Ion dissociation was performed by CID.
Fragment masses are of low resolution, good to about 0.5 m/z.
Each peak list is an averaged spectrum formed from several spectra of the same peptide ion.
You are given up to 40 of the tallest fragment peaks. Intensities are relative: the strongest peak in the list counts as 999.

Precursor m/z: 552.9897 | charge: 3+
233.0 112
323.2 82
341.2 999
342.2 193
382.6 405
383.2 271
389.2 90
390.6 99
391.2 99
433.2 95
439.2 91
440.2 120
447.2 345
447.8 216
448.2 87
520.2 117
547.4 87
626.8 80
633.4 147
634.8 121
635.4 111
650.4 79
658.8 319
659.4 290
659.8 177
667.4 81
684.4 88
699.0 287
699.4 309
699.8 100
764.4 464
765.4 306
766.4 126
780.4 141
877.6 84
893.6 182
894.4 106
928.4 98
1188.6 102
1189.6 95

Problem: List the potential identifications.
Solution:
1) FLKPFM[Oxidation]LPNLVPPK (very strong)

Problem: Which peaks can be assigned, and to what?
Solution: y3+ 341.2, y4+ 440.2, y6+ 667.4, y7+ 764.4, y7++ 382.6, y8+ 877.6, y8++ 439.2, y11++ 634.8, y12++ 699.4, b3+ 389.2, b5+ 633.4, b6+ 780.4, b6++ 391.2, b7+ 893.6, b7++ 447.2, b11++ 658.8, y3-H2O+ 323.2, y11-NH3++ 626.8, b7+ iso1 894.4

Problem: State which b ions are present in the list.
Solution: b3, b5, b6, b7 and b11.

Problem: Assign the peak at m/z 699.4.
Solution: Peak m/z 699.4 -> y12++: the last 12 residues (KPFMLPNLVPPK), charge 2+.

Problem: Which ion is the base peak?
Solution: m/z 341.2: y3+, the last 3 residues (PPK), charge 1+.